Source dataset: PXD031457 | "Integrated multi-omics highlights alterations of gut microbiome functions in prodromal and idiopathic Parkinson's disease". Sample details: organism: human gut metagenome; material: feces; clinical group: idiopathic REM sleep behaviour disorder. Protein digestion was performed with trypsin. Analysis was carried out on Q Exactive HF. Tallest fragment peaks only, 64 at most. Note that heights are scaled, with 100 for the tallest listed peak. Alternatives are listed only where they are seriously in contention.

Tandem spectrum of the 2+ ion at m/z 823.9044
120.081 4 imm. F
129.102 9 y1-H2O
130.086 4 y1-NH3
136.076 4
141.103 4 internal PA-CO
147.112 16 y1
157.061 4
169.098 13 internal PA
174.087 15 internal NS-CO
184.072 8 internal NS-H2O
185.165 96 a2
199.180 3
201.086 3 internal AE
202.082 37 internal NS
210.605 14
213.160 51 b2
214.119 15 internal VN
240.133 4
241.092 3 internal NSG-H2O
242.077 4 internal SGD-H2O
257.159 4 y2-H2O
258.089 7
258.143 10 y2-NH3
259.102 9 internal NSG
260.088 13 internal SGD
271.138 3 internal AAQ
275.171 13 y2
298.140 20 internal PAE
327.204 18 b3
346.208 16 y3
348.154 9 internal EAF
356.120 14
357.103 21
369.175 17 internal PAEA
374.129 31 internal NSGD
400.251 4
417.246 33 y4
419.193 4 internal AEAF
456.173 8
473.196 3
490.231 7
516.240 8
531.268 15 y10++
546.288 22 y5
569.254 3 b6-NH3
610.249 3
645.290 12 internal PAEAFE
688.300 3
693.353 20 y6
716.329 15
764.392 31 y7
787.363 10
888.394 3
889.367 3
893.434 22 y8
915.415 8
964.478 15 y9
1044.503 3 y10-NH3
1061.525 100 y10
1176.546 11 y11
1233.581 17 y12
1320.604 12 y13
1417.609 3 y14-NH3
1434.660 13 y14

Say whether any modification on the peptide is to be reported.
None to report.

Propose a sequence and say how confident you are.
IVNSGDPAEAFEAAQK
Reliability: almost certain

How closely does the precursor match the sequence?
The calculated m/z equals 823.9047; accordingly, the error equals -0.3 ppm.

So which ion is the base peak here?
For m/z 1061.525, the assignment is y10: the last 10 residues (PAEAFEAAQK), charge 1+.